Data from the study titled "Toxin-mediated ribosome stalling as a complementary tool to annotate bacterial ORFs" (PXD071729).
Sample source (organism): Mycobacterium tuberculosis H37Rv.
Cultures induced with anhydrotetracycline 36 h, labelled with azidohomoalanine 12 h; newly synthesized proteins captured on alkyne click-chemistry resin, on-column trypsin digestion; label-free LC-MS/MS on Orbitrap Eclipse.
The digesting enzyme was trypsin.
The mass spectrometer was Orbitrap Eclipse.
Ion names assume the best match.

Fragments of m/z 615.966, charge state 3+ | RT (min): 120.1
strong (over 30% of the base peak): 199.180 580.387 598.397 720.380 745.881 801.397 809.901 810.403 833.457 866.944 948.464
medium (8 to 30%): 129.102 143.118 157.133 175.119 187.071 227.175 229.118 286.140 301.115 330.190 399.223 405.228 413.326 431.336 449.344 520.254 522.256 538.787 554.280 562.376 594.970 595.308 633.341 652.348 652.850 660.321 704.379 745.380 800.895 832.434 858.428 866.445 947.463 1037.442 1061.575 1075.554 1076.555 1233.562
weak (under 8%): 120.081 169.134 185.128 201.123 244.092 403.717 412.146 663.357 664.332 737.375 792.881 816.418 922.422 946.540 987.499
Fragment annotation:
175.12: y1 +R
660.32: y5
922.42: y7 +FD
1037.44: y8 +D
1233.56: y10 +PV
185.13: b2 +AL
595.31: b6-H2O
157.13: a2
120.08: immonium F
Likeliest peptide: ALLDAEPVDFDGQHYR - 0.90
Molecular formula: C82H120N22O27; Calculated mass: 1844.8693 Da; Intensity explained: 11%; Bond coverage: 6 of 15; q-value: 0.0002; Source protein: Possible oxidoreductase (Rv2893, I6YEN3)
Probably mixed in: ILEGENLKDQALDMVR, 3+, precursor 615.33. Ions: b2 227.18, y3 405.23, y4 520.25, y5 633.34, y6 704.38, y7 832.43, y8 947.46, y9 1075.55